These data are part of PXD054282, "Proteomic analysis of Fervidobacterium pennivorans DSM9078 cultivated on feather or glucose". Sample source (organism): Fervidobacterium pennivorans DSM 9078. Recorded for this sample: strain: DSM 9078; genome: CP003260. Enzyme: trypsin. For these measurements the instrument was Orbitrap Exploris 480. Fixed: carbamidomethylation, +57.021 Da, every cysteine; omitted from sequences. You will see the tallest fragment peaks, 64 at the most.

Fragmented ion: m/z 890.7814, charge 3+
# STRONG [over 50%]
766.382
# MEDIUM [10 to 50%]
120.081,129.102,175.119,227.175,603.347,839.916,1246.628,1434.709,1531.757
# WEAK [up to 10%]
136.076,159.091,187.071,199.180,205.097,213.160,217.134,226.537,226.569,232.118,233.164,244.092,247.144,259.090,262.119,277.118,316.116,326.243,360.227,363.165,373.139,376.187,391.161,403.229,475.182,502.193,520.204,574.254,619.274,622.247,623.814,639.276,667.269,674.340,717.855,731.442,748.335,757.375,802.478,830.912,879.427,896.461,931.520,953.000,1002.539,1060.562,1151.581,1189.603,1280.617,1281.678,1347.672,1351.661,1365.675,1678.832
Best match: FGGEEFVLLFPSTGEEEAKTVVER 0.99
Modifications: none; Elemental formula: C121H184N28O40; Calculated monoisotopic mass: 2669.3225 Da; Error: -0.0 ppm; Matched intensity: 85%; Bond coverage: 20 of 23; From protein: Diguanylate cyclase (GGDEF) domain-containing protein (Ferpe_0784, H9UBK8); Organism: Fervidobacterium pennivorans
Peak annotations:
120.081  imm(F)
175.119  y1
187.071  internal GE
199.180  internal LL-CO
205.097  b2
213.160  internal VL
227.175  internal LL
244.092  internal GGE
247.144  internal FV
259.090  internal EE
262.119  b3
277.118  internal EF
316.116  internal GEE
326.243  internal VLL
360.227  internal FVL
363.165  a4
376.187  internal EFV
391.161  b4
403.229  y3
502.193  b5-H2O
520.204  b5
603.347  y5
623.814  y11++
639.276  a6
667.269  b6
674.340  y12++
717.855  y13++
731.442  y6
748.335  b7-H2O
757.375  y14-H2O++
766.382  y14++
802.478  y7
830.912  y15-H2O++
839.916  y15++
879.427  b8
896.461  y16++
931.520  y8
953.000  y17++
1002.539  y18++
1060.562  y9
1189.603  y10
1246.628  y11
1347.672  y12
1434.709  y13
1531.757  y14
1678.832  y15